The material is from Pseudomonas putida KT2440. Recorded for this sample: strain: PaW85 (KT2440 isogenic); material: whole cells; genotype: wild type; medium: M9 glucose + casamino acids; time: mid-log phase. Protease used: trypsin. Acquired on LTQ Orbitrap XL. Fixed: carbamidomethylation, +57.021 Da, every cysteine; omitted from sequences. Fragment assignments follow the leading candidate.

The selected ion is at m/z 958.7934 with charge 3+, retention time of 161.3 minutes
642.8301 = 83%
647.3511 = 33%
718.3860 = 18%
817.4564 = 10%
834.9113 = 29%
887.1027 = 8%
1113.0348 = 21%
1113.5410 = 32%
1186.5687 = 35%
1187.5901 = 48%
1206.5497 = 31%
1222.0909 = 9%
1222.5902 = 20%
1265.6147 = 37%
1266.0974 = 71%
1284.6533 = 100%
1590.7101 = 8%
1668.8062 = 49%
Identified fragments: y5 647.3511, y6 +A 718.3860, y7 +V 817.4564, y11 1187.5901, y12 +P 1284.6533, y12++ 642.8301, y16 1668.8062, y16++ 834.9113, y21++ 1113.0348, y22++ +F 1186.5687, y23++ +A 1222.0909, y24++ +S 1265.6147, b11 1206.5497, b15 1590.7101, y10-NH3 1113.5410, y23++ 13C 1222.5902
Rank 1: TDKSAFSFQGHPEASPGPTDVAPLFDR
Reliability: 90%
Alternative assignments: none
Chemical formula: C128H188N34O42 | Theoretical neutral mass: 2873.3620 Da | Matched intensity: 88% | Protein's organism: Pseudomonas putida | Precursor neutral mass: 2873.358 Da